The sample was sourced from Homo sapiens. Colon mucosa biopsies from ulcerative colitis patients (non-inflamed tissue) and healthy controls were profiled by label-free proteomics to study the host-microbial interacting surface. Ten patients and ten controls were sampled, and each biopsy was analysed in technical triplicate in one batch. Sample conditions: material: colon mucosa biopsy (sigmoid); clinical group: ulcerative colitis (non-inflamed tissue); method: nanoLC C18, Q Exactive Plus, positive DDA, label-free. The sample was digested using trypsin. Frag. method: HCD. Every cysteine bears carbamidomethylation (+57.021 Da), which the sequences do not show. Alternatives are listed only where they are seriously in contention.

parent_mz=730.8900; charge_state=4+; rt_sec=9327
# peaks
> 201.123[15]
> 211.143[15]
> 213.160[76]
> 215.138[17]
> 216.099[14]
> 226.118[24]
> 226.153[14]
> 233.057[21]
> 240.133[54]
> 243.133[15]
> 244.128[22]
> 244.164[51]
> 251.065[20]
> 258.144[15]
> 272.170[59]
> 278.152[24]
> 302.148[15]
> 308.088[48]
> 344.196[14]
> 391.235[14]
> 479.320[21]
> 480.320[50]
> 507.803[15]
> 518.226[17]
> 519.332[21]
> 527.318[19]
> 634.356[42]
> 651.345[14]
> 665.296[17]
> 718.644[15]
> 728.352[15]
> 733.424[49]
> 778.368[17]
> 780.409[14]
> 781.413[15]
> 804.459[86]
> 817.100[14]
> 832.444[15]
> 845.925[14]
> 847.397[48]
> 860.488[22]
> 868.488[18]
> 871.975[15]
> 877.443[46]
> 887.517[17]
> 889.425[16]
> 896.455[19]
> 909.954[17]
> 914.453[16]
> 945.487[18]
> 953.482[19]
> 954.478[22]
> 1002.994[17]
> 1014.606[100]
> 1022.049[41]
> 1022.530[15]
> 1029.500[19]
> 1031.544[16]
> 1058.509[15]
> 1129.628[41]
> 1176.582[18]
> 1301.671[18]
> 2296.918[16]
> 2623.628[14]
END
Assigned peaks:
y2 +MK 278.152
y3 +I 391.235
y4 +K 519.332
y5 +D 634.356
y6 +V 733.424
y7 +A 804.459
y9 +PL 1014.606
y9(2+) 507.803
y10 +D 1129.628
y18(2+) 1022.049
b2 +VL 213.160
b3 +M 344.196
b7 877.443
b16(2+) 953.482
int. FPG 302.148
int. MEKE 518.226
Top hit: VLMEKEFPGFLENQKDPLAVDKIMK with an M+1 precursor
Match confidence: highly likely
Close rivals: none found
Mods: none; Calculated monoisotopic mass: 2918.5286 Da; Bonds covered: 11 of 24; Protein match: Protein S100-A10 (S100A10, P60903); Location: 33-57; Protein's organism: Homo sapiens; Order not fixed by the main ion series: V1-L2, E4-F7, P8-K15, P17-L18, M24-K25